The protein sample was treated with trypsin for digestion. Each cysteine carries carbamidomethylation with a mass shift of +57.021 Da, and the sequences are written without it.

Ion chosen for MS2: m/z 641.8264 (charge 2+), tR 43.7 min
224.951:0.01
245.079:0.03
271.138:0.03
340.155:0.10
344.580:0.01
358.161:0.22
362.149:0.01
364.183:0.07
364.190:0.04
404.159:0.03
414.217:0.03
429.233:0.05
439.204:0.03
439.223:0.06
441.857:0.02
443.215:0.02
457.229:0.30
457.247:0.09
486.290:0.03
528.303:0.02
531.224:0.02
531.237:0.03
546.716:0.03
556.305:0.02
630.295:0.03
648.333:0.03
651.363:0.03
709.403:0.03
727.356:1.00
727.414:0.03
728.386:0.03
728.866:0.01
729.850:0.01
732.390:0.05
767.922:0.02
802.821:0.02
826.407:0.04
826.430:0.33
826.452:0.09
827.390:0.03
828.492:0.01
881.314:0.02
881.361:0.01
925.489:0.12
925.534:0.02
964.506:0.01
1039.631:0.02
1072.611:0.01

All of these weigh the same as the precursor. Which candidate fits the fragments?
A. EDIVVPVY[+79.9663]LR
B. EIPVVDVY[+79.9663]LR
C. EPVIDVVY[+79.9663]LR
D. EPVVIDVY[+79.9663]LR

Answer: A
Count the b and y ions that match: 10 for A, 2 for B, 2 for C and 2 for D.

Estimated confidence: 99%
What each peak is: y3 (531.237), y4 (630.295), y5 (727.356), y5²⁺ (364.183), y6 (826.430), y7 (925.489), b2 (245.079), b3 (358.161), b4 (457.229), b5 (556.305), b3-H2O (340.155), b4-H2O (439.223), a4 (429.233), a5 (528.303)